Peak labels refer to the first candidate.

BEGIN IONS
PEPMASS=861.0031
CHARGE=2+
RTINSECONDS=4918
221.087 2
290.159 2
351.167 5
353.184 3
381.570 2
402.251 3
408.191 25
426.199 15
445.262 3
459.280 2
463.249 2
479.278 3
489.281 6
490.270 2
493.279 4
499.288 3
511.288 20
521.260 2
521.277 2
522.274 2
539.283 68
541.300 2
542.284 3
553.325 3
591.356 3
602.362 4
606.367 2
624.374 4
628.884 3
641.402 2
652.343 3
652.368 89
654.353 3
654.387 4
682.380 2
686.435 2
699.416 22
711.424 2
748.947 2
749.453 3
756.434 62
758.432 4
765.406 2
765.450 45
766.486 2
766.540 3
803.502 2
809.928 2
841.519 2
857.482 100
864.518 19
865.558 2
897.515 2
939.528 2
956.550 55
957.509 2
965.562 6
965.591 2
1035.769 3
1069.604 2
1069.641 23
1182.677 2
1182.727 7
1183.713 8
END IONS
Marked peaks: 351.167: b4-H2O+; 402.251: y3+; 408.191: b5-H2O+; 426.199: b5+; 489.281: y4+; 511.288: a6+; 521.277: b6-H2O+; 539.283: b6+; 602.362: y5+; 624.374: a7+; 652.368: b7+; 682.380: y6-NH3+; 699.416: y6+; 711.424: y14-H2O++; 748.947: y15++; 749.453: y15++ isotope; 756.434: y7+; 765.450: b8+; 857.482: y8+; 864.518: b9+; 939.528: y9-NH3+; 956.550: y9+; 965.562: b10+; 1069.641: y10+; 1182.727: y11+
Assignment: (pyro)-QLGSGLLLVTGPLSLNR
Certainty: secure
PTMs: cyclisation to pyroglutamate on the N-terminus; Precursor error: +1.9 ppm; Bond coverage: 11 of 16; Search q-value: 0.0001

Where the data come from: Organism: Bos taurus. Sample details: material: feces; setting: rewilded free-ranging herd, forest and coastal foraging; extract: microbial cell protein, in-gel tryptic digest. Proteolysis: trypsin. Instrument of acquisition: timsTOF Pro.